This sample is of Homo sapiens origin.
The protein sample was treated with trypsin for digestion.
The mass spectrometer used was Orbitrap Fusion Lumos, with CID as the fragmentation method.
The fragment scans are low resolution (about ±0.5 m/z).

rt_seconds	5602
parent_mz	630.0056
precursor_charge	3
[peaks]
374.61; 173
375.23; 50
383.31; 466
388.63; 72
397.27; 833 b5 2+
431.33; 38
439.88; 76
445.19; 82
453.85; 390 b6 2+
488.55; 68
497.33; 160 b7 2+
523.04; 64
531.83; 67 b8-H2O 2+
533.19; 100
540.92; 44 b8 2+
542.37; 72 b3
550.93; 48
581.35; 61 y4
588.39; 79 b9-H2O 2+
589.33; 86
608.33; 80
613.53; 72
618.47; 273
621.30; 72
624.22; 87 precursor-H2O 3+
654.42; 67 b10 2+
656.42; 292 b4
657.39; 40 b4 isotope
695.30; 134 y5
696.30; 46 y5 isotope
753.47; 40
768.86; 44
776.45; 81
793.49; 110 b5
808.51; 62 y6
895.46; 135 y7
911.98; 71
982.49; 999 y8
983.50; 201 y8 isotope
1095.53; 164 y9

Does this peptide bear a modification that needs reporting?
Yes, it is modified: a TMT 6/10/11-plex tag on the N-terminus.

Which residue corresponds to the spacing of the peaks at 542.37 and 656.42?
Spacing 114.05 -> asparagine (N), residue mass 114.04.

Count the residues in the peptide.
Its length is 14 residues.

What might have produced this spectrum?
[+229.1629]-AIQNHISSLNWGYR (99%)

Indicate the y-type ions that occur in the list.
y4, y5, y6, y7, y8 and y9.

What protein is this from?
Thioredoxin reductase 3 (TXNRD3, Q86VQ6), residues 248 to 261.